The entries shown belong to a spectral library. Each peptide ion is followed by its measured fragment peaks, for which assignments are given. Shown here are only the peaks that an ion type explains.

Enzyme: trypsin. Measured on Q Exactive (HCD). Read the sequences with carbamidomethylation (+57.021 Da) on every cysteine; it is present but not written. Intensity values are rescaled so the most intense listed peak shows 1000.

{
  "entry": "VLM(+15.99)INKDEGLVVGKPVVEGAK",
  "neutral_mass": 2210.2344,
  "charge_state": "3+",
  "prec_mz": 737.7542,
  "MZ": [129.102, 130.086, 147.113, 157.097, 169.134, 185.165, 186.124, 197.128, 200.139, 213.159, 275.172, 360.196, 404.210, 483.294, 492.294, 503.283, 699.406, 884.524, 983.591, 1016.517, 1082.656, 1129.589],
  "y": [1000, 206, 236, 111, 163, 197, 222, 155, 170, 188, 209, 128, 93, 182, 129, 151, 895, 409, 361, 142, 139, 133],
  "ann": ["y1-H2O", "y1-NH3", "y1", "VG internal", "PV-CO internal", "a2", "GK internal", "PV internal", "y2-H2O", "b2", "y3", "b3", "y4", "y10-H2O²⁺", "y10²⁺", "y5", "y7", "y9", "y10", "b9", "y11", "b10"]
}
Posterior probability: 0.99